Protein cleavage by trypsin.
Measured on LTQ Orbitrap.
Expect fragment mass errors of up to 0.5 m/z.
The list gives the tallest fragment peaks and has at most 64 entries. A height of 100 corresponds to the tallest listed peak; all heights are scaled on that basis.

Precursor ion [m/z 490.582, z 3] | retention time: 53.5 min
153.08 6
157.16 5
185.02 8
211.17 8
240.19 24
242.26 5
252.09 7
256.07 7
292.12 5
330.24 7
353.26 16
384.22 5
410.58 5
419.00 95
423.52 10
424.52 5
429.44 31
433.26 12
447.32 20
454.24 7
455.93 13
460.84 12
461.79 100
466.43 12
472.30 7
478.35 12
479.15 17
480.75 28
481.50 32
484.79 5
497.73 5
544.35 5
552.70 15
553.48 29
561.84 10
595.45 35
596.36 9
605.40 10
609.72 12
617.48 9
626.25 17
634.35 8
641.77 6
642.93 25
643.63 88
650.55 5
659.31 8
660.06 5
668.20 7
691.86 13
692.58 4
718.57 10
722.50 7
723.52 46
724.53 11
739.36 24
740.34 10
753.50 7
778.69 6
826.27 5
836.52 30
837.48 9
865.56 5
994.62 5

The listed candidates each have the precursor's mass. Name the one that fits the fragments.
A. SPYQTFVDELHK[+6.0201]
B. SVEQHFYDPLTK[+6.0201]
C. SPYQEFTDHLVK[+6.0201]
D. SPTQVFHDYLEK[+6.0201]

C: SPYQEFTDHLVK[+6.0201]. The number of matched b and y ions is 10 for A, 4 for B, 16 for C and 7 for D.

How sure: confident
Ions assigned: 153.08 = y1, 617.48 = y5, 718.57 = y6, 240.19 = y6^3+, 865.56 = y7, 433.26 = y7^2+, 994.62 = y8, 497.73 = y8^2+, 561.84 = y9^2+, 643.63 = y10^2+, 429.44 = y10^3+, 691.86 = y11^2+, 461.79 = y11^3+, 185.02 = b2, 605.40 = b5, 609.72 = b10^2+, 659.31 = b11^2+, 634.35 = y10-H2O^2+, 330.24 = b3-H2O, 544.35 = b9-H2O^2+, 157.16 = a2